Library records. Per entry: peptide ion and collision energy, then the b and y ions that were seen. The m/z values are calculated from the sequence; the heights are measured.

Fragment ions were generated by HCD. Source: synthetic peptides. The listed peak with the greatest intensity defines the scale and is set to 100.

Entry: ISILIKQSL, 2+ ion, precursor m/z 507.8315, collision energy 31
132.1019 (30) "y1"
201.1234 (94) "b2"
219.1339 (16) "y2"
314.2074 (89) "b3"
347.1925 (25) "y3"
427.2915 (23) "b4"
475.2875 (100) "y4"

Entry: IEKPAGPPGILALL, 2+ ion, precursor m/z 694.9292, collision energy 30
132.1019 (11) "y1"
243.1339 (26) "b2"
245.1860 (100) "y2"
316.2231 (10) "y3"
347.2001 (1) "b7(2+)"
371.2289 (10) "b3"
424.2372 (13) "b9(2+)"
429.3072 (6) "y4"
480.7793 (49) "b10(2+)"
537.3213 (43) "b11(2+)"
539.3188 (9) "b5"
572.8398 (54) "b12(2+)"
596.3402 (13) "b6"
629.3819 (12) "b13(2+)"
638.3872 (1) "y13(2+)"
693.3930 (5) "b7"
696.4655 (4) "y7"
790.4457 (2) "b8"
793.5182 (13) "y8"
847.4672 (18) "b9"
850.5397 (4) "y9"
960.5513 (43) "b10"
1018.6295 (16) "y11"
1073.6354 (29) "b11"
1144.6725 (72) "b12"
1146.7245 (9) "y12"
1257.7566 (6) "b13"
1275.7671 (2) "y13"

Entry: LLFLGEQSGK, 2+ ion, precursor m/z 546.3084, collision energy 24
204.1343 (2) "y2"
227.1754 (79) "b2"
291.1663 (4) "y3"
374.2438 (42) "b3"
419.2249 (3) "y4"
433.2243 (39) "y8(2+)"
487.3279 (7) "b4"
489.7664 (5) "y9(2+)"
544.3494 (1) "b5"
548.2675 (5) "y5"
605.2889 (73) "y6"
718.3730 (38) "y7"
865.4414 (100) "y8"
978.5255 (7) "y9"

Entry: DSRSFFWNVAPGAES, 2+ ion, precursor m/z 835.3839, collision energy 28
235.0925 (2) "y2"
363.1510 (1) "y4"
460.2038 (100) "y5"
520.7328 (4) "b8(2+)"
531.2409 (20) "y6"
570.2671 (4) "b9(2+)"
593.2678 (2) "b5"
605.7856 (2) "b10(2+)"
740.3362 (4) "b6"
926.4155 (6) "b7"
1040.4585 (8) "b8"
1139.5269 (20) "b9"
1210.5640 (81) "b10"
1435.6753 (3) "b13"

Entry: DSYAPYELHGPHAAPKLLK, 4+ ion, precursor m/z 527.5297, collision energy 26
147.1128 (2) "y1"
203.0663 (9) "b2"
366.1296 (6) "b3"
437.1667 (3) "b4"
516.3217 (3) "y10(2+)"
525.2998 (2) "y14(3+)"
557.6508 (100) "y15(3+)"
581.3298 (45) "y16(3+)"
584.8511 (4) "y11(2+)"
598.4286 (2) "y5"
635.6842 (13) "y17(3+)"
641.3931 (3) "y12(2+)"
705.9144 (6) "y13(2+)"
787.4461 (7) "y14(2+)"
835.9725 (13) "y15(2+)"

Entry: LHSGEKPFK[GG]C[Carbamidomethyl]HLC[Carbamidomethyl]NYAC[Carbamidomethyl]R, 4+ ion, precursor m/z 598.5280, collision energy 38
175.1190 (30) "y1"
251.1503 (100) "b2"
335.1496 (17) "y2"
338.1823 (10) "b3"
406.1867 (27) "y3"
524.2463 (13) "b5"
547.2369 (8) "y8(2+)"
569.2501 (26) "y4"
580.5903 (9) "y12(3+)"
627.2523 (9) "y9(2+)"
652.3413 (11) "b6"
683.2930 (51) "y5"
685.3099 (9) "y15(3+)"
714.3206 (12) "y16(3+)"
718.3486 (9) "b11(2+)"
748.3212 (25) "y10(2+)"
821.8554 (24) "y11(2+)"
843.3236 (86) "y6"
870.3818 (55) "y12(2+)"
956.4077 (41) "y7"
1093.4666 (20) "y8"
1253.4972 (22) "y9"

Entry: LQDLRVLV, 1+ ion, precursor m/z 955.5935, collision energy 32
242.1499 (5) "b2"
357.1768 (10) "b3"
470.2609 (2) "b4"
486.3398 (3) "y4"
599.4239 (100) "y5"
626.3621 (14) "b5"
714.4509 (5) "y6"
725.4304 (5) "b6"
838.5145 (6) "b7"

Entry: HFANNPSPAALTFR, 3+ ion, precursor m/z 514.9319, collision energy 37
175.1190 (10) "y1"
285.1346 (27) "b2"
292.6324 (3) "b5(2+)"
322.1874 (3) "y2"
356.1717 (7) "b3"
388.2267 (8) "y7(2+)"
423.2350 (7) "y3"
470.2146 (21) "b4"
536.3191 (9) "y4"
584.2576 (86) "b5"
607.3562 (21) "y5"
678.3933 (21) "y6"
768.3423 (2) "b7"
775.4461 (100) "y7"
862.4781 (3) "y8"

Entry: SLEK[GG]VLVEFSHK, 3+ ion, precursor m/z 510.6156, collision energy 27
147.1128 (5) "y1"
201.1234 (44) "b2"
259.6397 (5) "y4(2+)"
284.1717 (8) "y2"
286.6556 (2) "b4(2+)"
324.1610 (7) "y5(2+)"
330.1660 (7) "b3"
336.1898 (5) "b5(2+)"
371.2037 (14) "y3"
373.6952 (24) "y6(2+)"
392.7318 (8) "b6(2+)"
430.2372 (15) "y7(2+)"
442.2660 (4) "b7(2+)"
479.7715 (6) "y8(2+)"
518.2722 (43) "y4"
572.3038 (11) "b4"
600.8404 (25) "y9(2+)"
647.3148 (100) "y5"
665.3617 (91) "y10(2+)"
671.3723 (40) "b5"
692.3670 (1) "b11(2+)"
721.9037 (9) "y11(2+)"
746.3832 (75) "y6"
784.4564 (38) "b6"
859.4672 (30) "y7"
883.5247 (7) "b7"
958.5356 (12) "y8"
1012.5673 (3) "b8"

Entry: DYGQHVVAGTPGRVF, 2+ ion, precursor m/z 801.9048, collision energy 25
166.0863 (7) "y1"
279.0975 (7) "b2"
570.3196 (42) "y11(2+)"
575.3300 (61) "y5"
601.2365 (42) "b5"
662.8597 (35) "y13(2+)"
669.8311 (24) "b13(2+)"
700.3049 (76) "b6"
719.3653 (53) "b14(2+)"
733.3992 (47) "y7"
744.3913 (100) "y14(2+)"
799.3734 (60) "b7"
804.4363 (86) "y8"
870.4105 (38) "b8"
903.5047 (100) "y9"
1002.5731 (37) "y10"
1028.4796 (25) "b10"
1139.6320 (22) "y11"

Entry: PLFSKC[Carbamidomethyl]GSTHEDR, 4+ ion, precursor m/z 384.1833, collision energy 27
175.1190 (21) "y1"
211.1441 (27) "b2"
278.6273 (26) "y4(2+)"
290.1459 (23) "y2"
321.1313 (9) "y8(3+)"
329.1512 (10) "y5(2+)"
358.2125 (9) "b3"
363.8296 (8) "y9(3+)"
372.5149 (1) "b10(3+)"
372.6672 (8) "y6(2+)"
392.8402 (21) "y10(3+)"
401.1779 (40) "y7(2+)"
419.1885 (49) "y3"
441.8631 (100) "y11(3+)"
445.2445 (7) "b4"
479.5577 (52) "y12(3+)"
481.1932 (65) "y8(2+)"
545.2407 (29) "y9(2+)"
556.2474 (24) "y4"
573.3395 (2) "b5"
588.7567 (78) "y10(2+)"
657.2951 (11) "y5"
662.2910 (28) "y11(2+)"
744.3271 (8) "y6"
801.3486 (21) "y7"
961.3792 (21) "y8"

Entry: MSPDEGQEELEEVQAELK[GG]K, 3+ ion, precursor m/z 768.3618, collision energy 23
147.1128 (4) "y1"
219.0798 (23) "b2"
389.2507 (4) "y2"
415.7402 (4) "y6(2+)"
465.2744 (2) "y7(2+)"
502.3347 (6) "y3"
529.7957 (4) "y8(2+)"
560.2021 (4) "b5"
631.3774 (12) "y4"
650.8590 (2) "y10(2+)"
702.4145 (23) "y5"
779.9016 (2) "y12(2+)"
830.4730 (23) "y6"
872.4416 (10) "y14(2+)"
929.5414 (8) "y7"
936.9629 (6) "y15(2+)"
994.4764 (8) "y16(2+)"
1003.3673 (4) "b9"
1043.0028 (100) "y17(2+)"
1058.5841 (6) "y8"
1086.5188 (19) "y18(2+)"
1116.4514 (4) "b10"
1187.6266 (4) "y9"
1245.4940 (4) "b11"
1374.5366 (6) "b12"

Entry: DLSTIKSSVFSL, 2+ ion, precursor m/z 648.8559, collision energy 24
132.1019 (16) "y1"
219.1339 (100) "y2"
229.1183 (30) "b2"
316.1503 (11) "b3"
366.2024 (27) "y3"
417.1980 (5) "b4"
465.2708 (2) "y4"
466.2584 (2) "b9(2+)"
530.2820 (9) "b5"
534.8004 (4) "y10(2+)"
539.7926 (9) "b10(2+)"
552.3028 (1) "y5"
583.3086 (18) "b11(2+)"
639.3348 (2) "y6"
745.4091 (3) "b7"
767.4298 (19) "y7"
832.4411 (6) "b8"
880.5139 (10) "y8"
931.5095 (32) "b9"
981.5615 (12) "y9"
1068.5935 (27) "y10"
1078.5779 (33) "b10"
1165.6100 (7) "b11"